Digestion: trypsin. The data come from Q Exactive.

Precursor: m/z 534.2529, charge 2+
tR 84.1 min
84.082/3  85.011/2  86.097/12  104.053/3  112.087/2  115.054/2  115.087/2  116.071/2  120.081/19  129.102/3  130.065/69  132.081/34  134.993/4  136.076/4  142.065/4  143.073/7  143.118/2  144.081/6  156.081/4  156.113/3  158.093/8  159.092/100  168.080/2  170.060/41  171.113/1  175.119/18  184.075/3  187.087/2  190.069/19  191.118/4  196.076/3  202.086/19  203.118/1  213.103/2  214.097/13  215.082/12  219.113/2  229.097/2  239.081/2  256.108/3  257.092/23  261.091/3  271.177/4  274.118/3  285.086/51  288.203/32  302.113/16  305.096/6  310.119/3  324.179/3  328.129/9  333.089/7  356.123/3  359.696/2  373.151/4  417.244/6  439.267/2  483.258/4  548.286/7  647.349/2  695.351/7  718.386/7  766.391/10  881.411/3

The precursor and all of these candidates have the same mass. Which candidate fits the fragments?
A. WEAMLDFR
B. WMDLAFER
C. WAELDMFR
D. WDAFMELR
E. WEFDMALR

D, WDAFMELR.

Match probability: 99%
Explained peaks:
175.12 → y1
288.20 → y2
417.24 → y3
548.29 → y4
695.35 → y5
766.39 → y6
881.41 → y7
302.11 → b2
373.15 → b3
158.09 → y1-NH3
271.18 → y2-NH3
274.12 → a2
86.10 → imm L/I
104.05 → imm M
112.09 → imm R-NH3
120.08 → imm F
159.09 → imm W